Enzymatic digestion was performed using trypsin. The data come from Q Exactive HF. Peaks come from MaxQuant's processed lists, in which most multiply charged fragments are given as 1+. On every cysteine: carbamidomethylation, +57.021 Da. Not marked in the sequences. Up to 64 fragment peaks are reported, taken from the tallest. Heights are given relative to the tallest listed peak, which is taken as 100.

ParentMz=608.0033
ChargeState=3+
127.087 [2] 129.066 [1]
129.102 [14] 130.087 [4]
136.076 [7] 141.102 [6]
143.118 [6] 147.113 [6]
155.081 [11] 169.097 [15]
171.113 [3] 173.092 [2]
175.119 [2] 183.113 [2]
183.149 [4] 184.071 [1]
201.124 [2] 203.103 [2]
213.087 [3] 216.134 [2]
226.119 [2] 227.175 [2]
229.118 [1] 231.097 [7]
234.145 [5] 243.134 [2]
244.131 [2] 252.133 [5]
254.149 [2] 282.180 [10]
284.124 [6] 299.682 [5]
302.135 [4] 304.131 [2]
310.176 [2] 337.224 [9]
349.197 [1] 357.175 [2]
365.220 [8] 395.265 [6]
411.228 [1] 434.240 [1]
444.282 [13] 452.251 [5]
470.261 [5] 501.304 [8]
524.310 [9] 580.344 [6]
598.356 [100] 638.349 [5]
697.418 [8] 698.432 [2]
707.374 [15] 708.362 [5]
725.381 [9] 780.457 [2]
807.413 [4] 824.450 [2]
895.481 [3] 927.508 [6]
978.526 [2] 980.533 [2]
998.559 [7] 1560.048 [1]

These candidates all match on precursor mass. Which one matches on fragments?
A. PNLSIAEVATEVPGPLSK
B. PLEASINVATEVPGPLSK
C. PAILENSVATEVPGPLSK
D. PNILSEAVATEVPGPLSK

Answer C: PAILENSVATEVPGPLSK. Match counts for b and y ions: 12 for A, 13 for B, 17 for C and 12 for D.

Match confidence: confident
Fragment matches: 598.356 [y6] | 169.097 [b2] | 707.374 [b7-18] | 129.102 [y1-18] | 444.282 [y4] | 155.081 [int. PG] | 282.180 [b3] | 725.381 [b7] | 524.310 [b5] | 697.418 [y7] | 501.304 [y5] | 365.220 [int. PGPL] | 231.097 [int. TE] | 998.559 [y10] | 927.508 [y9] | 143.118 [int. VA-28] | 141.102 [a2] | 284.124 [int. ATE-18] | 395.265 [b4] | 147.113 [y1] | 580.344 [y6-18] | 470.261 [int. ILEN] | 452.251 [int. PGPLS] | 708.362 [b7-17] | 252.133 [int. PGP] | 638.349 [b6] | 234.145 [y2] | 299.682 [y6^2] | 130.087 [y1-17] | 302.135 [int. ATE] | 171.113 [int. VA] | 213.087 [int. TE-18] | 895.481 [b9] | 254.149 [int. VPG] | 243.134 [int. LE] | 978.526 [b10-18] | 203.103 [int. TE-28] | 201.124 [int. LS] | 173.092 [int. AT] | 357.175 [int. LEN] | 980.533 [y10-18] | 127.087 [int. PG-28] | 824.450 [b8] | 216.134 [y2-18] | 227.175 [int. IL] | 183.113 [int. LS-18] | 229.118 [int. EV]